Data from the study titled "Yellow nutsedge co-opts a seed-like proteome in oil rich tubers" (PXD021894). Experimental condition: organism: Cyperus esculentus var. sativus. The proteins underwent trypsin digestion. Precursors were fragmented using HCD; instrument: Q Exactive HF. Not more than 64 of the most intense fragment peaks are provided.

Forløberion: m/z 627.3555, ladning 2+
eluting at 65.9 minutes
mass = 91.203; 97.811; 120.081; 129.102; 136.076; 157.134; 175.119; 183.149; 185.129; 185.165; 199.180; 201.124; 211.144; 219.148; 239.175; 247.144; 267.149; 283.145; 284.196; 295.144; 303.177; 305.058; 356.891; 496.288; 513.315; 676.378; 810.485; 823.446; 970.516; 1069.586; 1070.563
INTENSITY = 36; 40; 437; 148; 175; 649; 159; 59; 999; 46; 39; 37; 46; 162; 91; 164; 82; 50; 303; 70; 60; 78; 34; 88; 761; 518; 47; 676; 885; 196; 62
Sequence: ALVFFYPLAGR
Confidence: 0.99
Elemental formula: C63H92N14O13
Monoisotopic mass: 1252.6968 Da
Matched intensity: 90%
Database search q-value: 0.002
Observed mass: 1252.696 Da
Order not shown by the fragments: A1-L2, P7-L8, A9-G10
Peak labels:
| m/z | ion |
|---|---|
| 120.08 | imm F |
| 136.08 | imm Y |
| 157.13 | a(2) |
| 175.12 | y(1) |
| 183.15 | int. PL-CO |
| 185.13 | b(2) |
| 211.14 | int. PL |
| 219.15 | int. VF-CO |
| 247.14 | int. VF |
| 267.15 | int. FF-CO |
| 284.20 | b(3) |
| 295.14 | int. FF |
| 303.18 | y(3) |
| 496.29 | y(5)-NH3 |
| 513.32 | y(5) |
| 676.38 | y(6) |
| 823.45 | y(7) |
| 970.52 | y(8) |
| 1069.59 | y(9) |